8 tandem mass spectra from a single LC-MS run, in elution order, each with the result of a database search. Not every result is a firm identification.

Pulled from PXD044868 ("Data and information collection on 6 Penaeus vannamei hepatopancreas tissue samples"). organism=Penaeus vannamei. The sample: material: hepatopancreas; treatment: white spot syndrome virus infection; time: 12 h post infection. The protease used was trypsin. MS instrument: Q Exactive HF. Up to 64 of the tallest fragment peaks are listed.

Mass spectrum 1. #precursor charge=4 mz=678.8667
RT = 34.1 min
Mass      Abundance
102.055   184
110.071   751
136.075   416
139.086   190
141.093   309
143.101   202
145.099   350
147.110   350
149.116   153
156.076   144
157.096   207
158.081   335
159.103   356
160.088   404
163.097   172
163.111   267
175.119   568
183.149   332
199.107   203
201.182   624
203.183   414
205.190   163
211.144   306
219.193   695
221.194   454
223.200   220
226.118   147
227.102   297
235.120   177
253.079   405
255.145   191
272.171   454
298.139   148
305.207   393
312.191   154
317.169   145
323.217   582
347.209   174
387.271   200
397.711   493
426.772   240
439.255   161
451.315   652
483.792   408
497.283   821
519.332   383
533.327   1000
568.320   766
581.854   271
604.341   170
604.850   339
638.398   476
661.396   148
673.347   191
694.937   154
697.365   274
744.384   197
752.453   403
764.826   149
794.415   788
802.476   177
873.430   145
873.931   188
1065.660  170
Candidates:
- [iTRAQ8plex]-K[iTRAQ8plex]DNVPILDN[Deamidated]GENPEAPQPR (prob. 0.60)
- [iTRAQ8plex]-K[iTRAQ8plex]DNVPILDNGEN[Deamidated]PEAPQPR (prob. 0.20)
- [iTRAQ8plex]-K[iTRAQ8plex]DNVPILDNGENPEAPQPR isolated at M+1 (prob. 0.15)
Peak labels for the leading candidate: 102.055 is imm(E), 175.119 is y_1, 255.145 is y_2-17, 272.171 is y_2, 298.139 is internal-PEA, 397.711 is y_7^2+, 426.772 is b_2^2+, 439.255 is internal-PILD, 483.792 is b_3^2+, 497.283 is y_4, 533.327 is b_4^2+, 568.320 is y_5, 581.854 is b_5^2+, 638.398 is b_6^2+, 694.937 is b_7^2+, 697.365 is y_6, 752.453 is b_8^2+, 794.415 is y_7, 873.931 is y_16^2+, 1065.660 is b_4

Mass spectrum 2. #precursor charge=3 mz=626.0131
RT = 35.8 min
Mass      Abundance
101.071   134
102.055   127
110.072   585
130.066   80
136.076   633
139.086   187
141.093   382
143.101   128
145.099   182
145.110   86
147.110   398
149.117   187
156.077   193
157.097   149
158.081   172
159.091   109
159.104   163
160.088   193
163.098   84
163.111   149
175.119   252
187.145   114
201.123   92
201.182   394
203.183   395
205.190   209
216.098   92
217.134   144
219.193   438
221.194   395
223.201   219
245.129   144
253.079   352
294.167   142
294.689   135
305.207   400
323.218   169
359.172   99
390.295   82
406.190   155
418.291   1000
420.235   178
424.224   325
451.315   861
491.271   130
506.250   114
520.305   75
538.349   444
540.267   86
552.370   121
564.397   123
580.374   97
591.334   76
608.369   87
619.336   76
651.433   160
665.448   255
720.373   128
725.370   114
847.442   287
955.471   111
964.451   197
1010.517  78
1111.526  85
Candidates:
- HRPDLLDYSQLSK[iTRAQ8plex] (prob. 0.99)
Error: +0.9 ppm
Share of listed intensity explained: 29%
Protein: Putative alpha-actinin, sarcomeric isoform X2 (C7M84_004825, A0A423TJG5)
Organism: Penaeus vannamei
Peak labels: 101.071 is imm(Q), 110.072 is imm(H), 136.076 is imm(Y), 294.167 is b_2, 424.224 is b_7^2+, 451.315 is y_1, 506.250 is b_4, 538.349 is y_2, 540.267 is b_9-18^2+, 591.334 is a_5, 619.336 is b_5, 651.433 is y_3, 847.442 is b_7, 1010.517 is b_8

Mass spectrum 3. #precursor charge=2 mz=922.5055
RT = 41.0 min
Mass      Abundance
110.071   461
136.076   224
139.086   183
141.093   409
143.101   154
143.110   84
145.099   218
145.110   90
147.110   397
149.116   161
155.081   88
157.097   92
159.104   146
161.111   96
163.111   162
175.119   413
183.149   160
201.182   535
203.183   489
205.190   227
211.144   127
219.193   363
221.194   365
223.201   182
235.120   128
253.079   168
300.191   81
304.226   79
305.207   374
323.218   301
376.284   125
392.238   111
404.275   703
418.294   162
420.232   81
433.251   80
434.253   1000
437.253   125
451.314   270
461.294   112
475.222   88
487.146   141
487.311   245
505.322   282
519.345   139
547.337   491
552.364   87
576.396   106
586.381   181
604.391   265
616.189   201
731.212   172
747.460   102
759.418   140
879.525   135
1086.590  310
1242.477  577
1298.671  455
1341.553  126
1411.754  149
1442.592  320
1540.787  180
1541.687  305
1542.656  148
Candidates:
- [iTRAQ8plex]-QLPDGQVITIGNER (prob. 0.65)
Peak labels: 175.119 is y_1, 475.222 is y_4, 1086.590 is y_10, 1298.671 is y_12, 1411.754 is y_13

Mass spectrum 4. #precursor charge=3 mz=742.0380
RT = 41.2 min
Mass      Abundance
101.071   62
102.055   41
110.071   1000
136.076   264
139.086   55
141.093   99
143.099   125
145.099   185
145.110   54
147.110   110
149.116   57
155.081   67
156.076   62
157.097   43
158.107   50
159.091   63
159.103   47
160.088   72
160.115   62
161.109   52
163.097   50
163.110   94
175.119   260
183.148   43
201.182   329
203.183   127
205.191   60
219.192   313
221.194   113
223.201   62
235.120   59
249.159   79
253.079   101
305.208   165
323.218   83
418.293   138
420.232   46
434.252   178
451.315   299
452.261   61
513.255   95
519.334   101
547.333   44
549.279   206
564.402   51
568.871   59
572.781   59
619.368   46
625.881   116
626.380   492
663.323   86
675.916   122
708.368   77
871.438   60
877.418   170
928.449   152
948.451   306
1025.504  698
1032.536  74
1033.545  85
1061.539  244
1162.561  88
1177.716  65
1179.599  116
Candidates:
- [iTRAQ8plex]-EN[Deamidated]NVDAIHPGYGFLSER isolated at M+1 (prob. 0.90)
Share of listed intensity explained: 47%
Protein: Pyruvate carboxylase (C7M84_013646, A0A3R7SN98)
Organism: Penaeus vannamei
Peak labels: 102.055 is imm(E), 110.071 is imm(H), 136.076 is imm(Y), 155.081 is internal-PG, 175.119 is y_1, 235.120 is internal-HP, 434.252 is b_1, 513.255 is y_9^2+, 549.279 is b_2, 572.781 is y_10-18^2+, 663.323 is b_3, 708.368 is y_6, 871.438 is y_7, 877.418 is b_5, 928.449 is y_8, 948.451 is b_6, 1025.504 is y_9, 1033.545 is a_7, 1061.539 is b_7, 1162.561 is y_10

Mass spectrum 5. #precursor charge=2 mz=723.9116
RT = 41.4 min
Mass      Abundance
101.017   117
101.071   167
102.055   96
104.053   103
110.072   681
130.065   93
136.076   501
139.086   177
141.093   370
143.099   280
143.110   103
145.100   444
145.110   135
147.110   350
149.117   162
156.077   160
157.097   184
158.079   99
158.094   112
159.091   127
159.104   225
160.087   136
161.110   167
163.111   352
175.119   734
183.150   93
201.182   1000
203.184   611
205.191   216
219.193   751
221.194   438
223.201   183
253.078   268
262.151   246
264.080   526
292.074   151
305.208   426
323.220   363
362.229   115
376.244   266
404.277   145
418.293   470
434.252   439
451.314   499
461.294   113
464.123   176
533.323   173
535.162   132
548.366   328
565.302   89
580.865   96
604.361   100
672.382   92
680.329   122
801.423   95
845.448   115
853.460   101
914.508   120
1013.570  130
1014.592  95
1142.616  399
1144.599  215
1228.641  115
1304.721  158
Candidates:
- [iTRAQ8plex]-EVLELAGNAAR (prob. 0.80)
Peak labels: 102.055 is imm(E), 158.094 is y_1-17, 175.119 is y_1, 434.252 is b_1, 533.323 is b_2, 672.382 is y_7, 801.423 is y_8, 914.508 is y_9, 1013.570 is y_10

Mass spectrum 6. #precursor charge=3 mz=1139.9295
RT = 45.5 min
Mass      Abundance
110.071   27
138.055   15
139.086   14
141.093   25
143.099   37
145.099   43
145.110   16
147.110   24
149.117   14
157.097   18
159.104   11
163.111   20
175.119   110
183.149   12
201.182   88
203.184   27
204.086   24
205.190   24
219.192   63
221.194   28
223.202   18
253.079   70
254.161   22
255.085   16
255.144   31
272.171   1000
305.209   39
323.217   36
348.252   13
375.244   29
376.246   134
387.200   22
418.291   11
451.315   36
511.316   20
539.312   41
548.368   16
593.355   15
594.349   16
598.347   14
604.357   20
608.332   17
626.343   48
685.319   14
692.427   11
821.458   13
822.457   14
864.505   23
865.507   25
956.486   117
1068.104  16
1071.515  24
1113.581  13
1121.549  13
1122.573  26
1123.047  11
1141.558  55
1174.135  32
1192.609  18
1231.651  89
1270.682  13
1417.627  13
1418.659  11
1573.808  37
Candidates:
- [iTRAQ8plex]-AYSPLGSPDRPWAK[iTRAQ8plex]PDDPLLMDDPR (prob. 0.90)
Error: +0.5 ppm
Share of listed intensity explained: 63%
Protein: Prostaglandin F synthase (C7M84_010566, A0A3R7MA04)
Organism: Penaeus vannamei
Peak labels: 175.119 is y_1, 254.161 is y_2-18, 255.144 is y_2-17, 272.171 is y_2, 348.252 is a_1, 376.246 is b_1, 387.200 is y_3, 511.316 is a_2, 539.312 is b_2, 598.347 is a_3, 608.332 is b_3-18, 626.343 is b_3, 685.319 is internal-PLLMDD, 956.486 is y_8, 1068.104 is b_14^2+, 1071.515 is y_9, 1113.581 is y_16^2+, 1174.135 is b_16^2+, 1192.609 is b_9, 1231.651 is b_17^2+, 1573.808 is b_23^2+

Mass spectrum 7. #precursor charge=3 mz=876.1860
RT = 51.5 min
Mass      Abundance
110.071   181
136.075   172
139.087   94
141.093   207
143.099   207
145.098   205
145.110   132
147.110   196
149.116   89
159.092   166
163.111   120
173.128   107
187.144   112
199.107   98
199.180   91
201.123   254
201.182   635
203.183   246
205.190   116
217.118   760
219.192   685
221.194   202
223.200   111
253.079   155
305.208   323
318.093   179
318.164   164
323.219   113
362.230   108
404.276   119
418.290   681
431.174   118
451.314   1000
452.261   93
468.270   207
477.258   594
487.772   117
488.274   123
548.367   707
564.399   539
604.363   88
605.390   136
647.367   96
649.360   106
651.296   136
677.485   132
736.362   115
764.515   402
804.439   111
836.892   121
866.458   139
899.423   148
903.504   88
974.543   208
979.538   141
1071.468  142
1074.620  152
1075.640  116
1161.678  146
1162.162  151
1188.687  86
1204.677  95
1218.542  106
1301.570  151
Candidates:
- [iTRAQ8plex]-GN[Deamidated]GIISLLDEESK[iTRAQ8plex]LPK[iTRAQ8plex] (prob. 0.55)
Peak labels: 305.208 is cleaved tag, 362.230 is b_1, 451.314 is y_1, 477.258 is b_2, 548.367 is y_2, 647.367 is b_4, 974.543 is b_13-18^2+, 1075.640 is y_14^2+

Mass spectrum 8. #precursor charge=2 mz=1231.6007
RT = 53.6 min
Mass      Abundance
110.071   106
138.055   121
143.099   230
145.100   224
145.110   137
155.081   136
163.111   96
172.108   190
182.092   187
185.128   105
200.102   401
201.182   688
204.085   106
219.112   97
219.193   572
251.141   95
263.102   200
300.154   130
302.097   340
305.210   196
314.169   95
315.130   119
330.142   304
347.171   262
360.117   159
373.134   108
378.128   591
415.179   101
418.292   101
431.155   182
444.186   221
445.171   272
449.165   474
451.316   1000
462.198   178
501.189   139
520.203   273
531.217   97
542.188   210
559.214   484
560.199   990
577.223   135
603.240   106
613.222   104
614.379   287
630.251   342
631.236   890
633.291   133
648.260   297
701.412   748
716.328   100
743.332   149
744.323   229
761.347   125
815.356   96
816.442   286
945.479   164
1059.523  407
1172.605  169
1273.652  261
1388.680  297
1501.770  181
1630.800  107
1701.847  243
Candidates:
- QAFDDAIAELDTLNEDSYK[iTRAQ8plex] (prob. 0.99)
Error: +2.6 ppm
Share of listed intensity explained: 74%
Protein: 14-3-3 protein zeta (C7M84_000361, A0A423TWV0)
Organism: Penaeus vannamei
Peak labels: 172.108 is a_2, 182.092 is b_2-18, 185.128 is internal-AI, 200.102 is b_2, 219.112 is internal-AF, 263.102 is internal-FD, 300.154 is internal-DAI, 302.097 is internal-DDA, 305.210 is cleaved tag, 314.169 is internal-IAE, 330.142 is b_3-17, 347.171 is b_3, 378.128 is internal-FDD, 415.179 is internal-DDAI, 444.186 is b_4-18, 445.171 is b_4-17, 449.165 is internal-AFDD, 451.316 is y_1, 462.198 is b_4, 559.214 is b_5-18, 560.199 is b_5-17, 577.223 is b_5, 614.379 is y_2, 630.251 is b_6-18, 631.236 is b_6-17, 648.260 is b_6, 701.412 is y_3, 743.332 is b_7-18, 744.323 is b_7-17, 761.347 is b_7, 815.356 is b_8-17, 816.442 is y_4, 945.479 is y_5, 1059.523 is y_6, 1172.605 is y_7, 1273.652 is y_8, 1388.680 is y_9, 1501.770 is y_10, 1630.800 is y_11, 1701.847 is y_12